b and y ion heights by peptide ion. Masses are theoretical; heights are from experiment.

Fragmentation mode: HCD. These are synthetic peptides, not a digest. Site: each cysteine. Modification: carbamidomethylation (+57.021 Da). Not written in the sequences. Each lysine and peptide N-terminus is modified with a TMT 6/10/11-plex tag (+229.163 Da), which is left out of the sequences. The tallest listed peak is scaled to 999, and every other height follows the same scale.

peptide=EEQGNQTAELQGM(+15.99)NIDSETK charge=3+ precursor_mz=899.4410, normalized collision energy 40
359.213 320 b1
376.276 939 y1
477.323 909 y2
488.255 500 b2
606.366 370 y3
616.314 649 b3
673.335 440 b4
693.398 899 y4
787.378 709 b5
808.425 999 y5
915.437 729 b6
921.509 140 y6
1016.485 460 b7
1035.552 210 y7
1087.522 410 b8
1216.564 939 b9
1239.609 160 y9
1329.648 190 b10

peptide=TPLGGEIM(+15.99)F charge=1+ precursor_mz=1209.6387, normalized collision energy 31
313.122 70 y2
331.218 629 b1
428.271 20 b2
541.355 330 b3
598.376 210 b4
655.398 170 b5
669.291 30 y6
782.375 20 y7
784.440 999 b6
879.428 440 y8
897.524 759 b7
1044.560 140 b8

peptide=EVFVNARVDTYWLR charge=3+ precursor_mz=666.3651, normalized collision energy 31
175.119 999 y1
288.203 110 y2
359.213 170 b1
458.281 160 b2
474.282 60 y3
523.303 230 b7²⁺
590.317 30 y9²⁺
605.350 320 b3
630.351 979 b9²⁺
637.346 100 y4
680.875 190 b10²⁺
704.418 260 b4
738.393 609 y5
762.406 440 b11²⁺
770.407 130 y12²⁺
818.461 120 b5
819.941 190 y13²⁺
853.420 230 y6
855.446 559 b12²⁺
889.498 70 b6
911.988 300 b13²⁺
952.489 190 y7